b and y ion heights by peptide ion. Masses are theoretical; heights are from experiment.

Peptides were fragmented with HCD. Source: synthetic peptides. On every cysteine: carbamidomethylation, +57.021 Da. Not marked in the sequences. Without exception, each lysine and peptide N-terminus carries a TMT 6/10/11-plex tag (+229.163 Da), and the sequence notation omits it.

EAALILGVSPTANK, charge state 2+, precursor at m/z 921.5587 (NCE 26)
mz 359.2128, relInt 21, ann b1
mz 376.2757, relInt 17, ann y1
mz 430.2499, relInt 20, ann b2
mz 490.3187, relInt 15, ann y2
mz 501.2870, relInt 40, ann b3
mz 558.3347, relInt 2, ann y9^2+
mz 561.3558, relInt 9, ann y3
mz 614.3711, relInt 75, ann b4
mz 662.4034, relInt 3, ann y4
mz 727.4551, relInt 100, ann b5
mz 759.4562, relInt 62, ann y5
mz 840.5392, relInt 76, ann b6
mz 846.4882, relInt 77, ann y6
mz 897.5607, relInt 26, ann b7
mz 945.5566, relInt 14, ann y7
mz 996.6291, relInt 35, ann b8
mz 1002.5781, relInt 60, ann y8
mz 1083.6611, relInt 20, ann b9
mz 1115.6622, relInt 40, ann y9
mz 1228.7462, relInt 16, ann y10
mz 1281.7616, relInt 1, ann b11
mz 1341.8303, relInt 8, ann y11
mz 1352.7987, relInt 2, ann b12
mz 1412.8674, relInt 5, ann y12
mz 1466.8416, relInt 2, ann b13
mz 1483.9045, relInt 5, ann y13

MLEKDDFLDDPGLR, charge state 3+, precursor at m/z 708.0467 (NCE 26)
mz 175.1190, relInt 2, ann y1
mz 442.2773, relInt 84, ann y4
mz 538.3148, relInt 6, ann b5^2+
mz 557.3042, relInt 4, ann y5
mz 595.8282, relInt 12, ann b6^2+
mz 783.4179, relInt 10, ann b9^2+
mz 840.9314, relInt 100, ann b10^2+
mz 932.4836, relInt 2, ann y8

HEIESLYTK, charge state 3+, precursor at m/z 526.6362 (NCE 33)
mz 184.1182, relInt 1, ann b1^2+
mz 239.1653, relInt 2, ann y2^2+
mz 248.6395, relInt 11, ann b2^2+
mz 305.1815, relInt 17, ann b3^2+
mz 320.6970, relInt 4, ann y3^2+
mz 367.2291, relInt 16, ann b1
mz 369.7028, relInt 29, ann b4^2+
mz 376.2757, relInt 58, ann y1
mz 413.2188, relInt 40, ann b5^2+
mz 469.7609, relInt 2, ann b6^2+
mz 477.3234, relInt 100, ann y2
mz 496.2717, relInt 39, ann b2
mz 609.3558, relInt 16, ann b3
mz 640.3867, relInt 64, ann y3
mz 738.3984, relInt 14, ann b4
mz 753.4708, relInt 5, ann y4
mz 825.4304, relInt 22, ann b5
mz 840.5028, relInt 6, ann y5
mz 938.5145, relInt 8, ann b6
mz 969.5454, relInt 1, ann y6

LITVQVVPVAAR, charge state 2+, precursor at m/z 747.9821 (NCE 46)
mz 175.1190, relInt 70, ann y1
mz 246.1561, relInt 8, ann y2
mz 317.1932, relInt 10, ann y3
mz 343.2543, relInt 100, ann b1
mz 356.2292, relInt 3, ann y7^2+
mz 416.2616, relInt 4, ann y4
mz 456.3383, relInt 44, ann b2
mz 513.3143, relInt 35, ann y5
mz 557.3860, relInt 62, ann b3
mz 612.3828, relInt 13, ann y6
mz 656.4544, relInt 32, ann b4
mz 711.4512, relInt 11, ann y7
mz 784.5130, relInt 59, ann b5
mz 839.5098, relInt 8, ann y8
mz 883.5814, relInt 16, ann b6
mz 938.5782, relInt 9, ann y9
mz 982.6498, relInt 3, ann b7
mz 1039.6259, relInt 14, ann y10
mz 1152.7100, relInt 9, ann y11

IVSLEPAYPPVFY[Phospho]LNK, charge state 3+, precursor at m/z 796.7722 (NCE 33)
mz 343.2543, relInt 5, ann b1
mz 376.2757, relInt 9, ann y1
mz 442.3227, relInt 3, ann b2
mz 490.3187, relInt 5, ann y2
mz 497.2540, relInt 3, ann y5^2+
mz 529.3547, relInt 4, ann b3
mz 595.3146, relInt 9, ann y7^2+
mz 603.4027, relInt 5, ann y3
mz 642.4388, relInt 6, ann b4
mz 643.8410, relInt 100, ann y8^2+
mz 725.3727, relInt 1, ann y9^2+
mz 771.4814, relInt 30, ann b5
mz 846.4324, relInt 4, ann y4
mz 868.5341, relInt 2, ann b6
mz 939.5712, relInt 19, ann b7
mz 993.5008, relInt 8, ann y5
mz 1092.5692, relInt 2, ann y6
mz 1102.6345, relInt 18, ann b8
mz 1189.6219, relInt 8, ann y7
mz 1286.6747, relInt 6, ann y8

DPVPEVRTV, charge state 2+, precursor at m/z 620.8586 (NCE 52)
mz 118.0863, relInt 3, ann y1
mz 219.1339, relInt 13, ann y2
mz 345.1971, relInt 100, ann b1
mz 375.2350, relInt 27, ann y3
mz 442.2499, relInt 41, ann b2
mz 474.3035, relInt 23, ann y4
mz 541.3184, relInt 43, ann b3
mz 603.3461, relInt 1, ann y5
mz 638.3711, relInt 2, ann b4
mz 700.3988, relInt 7, ann y6
mz 767.4137, relInt 6, ann b5
mz 799.4672, relInt 2, ann y7
mz 896.5200, relInt 11, ann y8

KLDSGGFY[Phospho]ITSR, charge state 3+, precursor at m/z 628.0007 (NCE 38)
mz 175.1190, relInt 22, ann y1
mz 262.1510, relInt 11, ann y2
mz 294.2177, relInt 13, ann b1^2+
mz 350.7597, relInt 6, ann b2^2+
mz 363.1987, relInt 6, ann y3
mz 408.2732, relInt 100, ann b3^2+
mz 451.7892, relInt 8, ann b4^2+
mz 476.2827, relInt 3, ann y4
mz 480.2999, relInt 7, ann b5^2+
mz 508.8107, relInt 10, ann b6^2+
mz 582.3448, relInt 25, ann b7^2+
mz 703.8597, relInt 20, ann b8^2+
mz 719.3124, relInt 2, ann y5
mz 760.4017, relInt 4, ann b9^2+
mz 854.4416, relInt 5, ann b11^2+
mz 866.3808, relInt 1, ann y6
mz 923.4023, relInt 2, ann y7
mz 980.4237, relInt 2, ann y8
mz 1067.4558, relInt 9, ann y9
mz 1182.4827, relInt 1, ann y10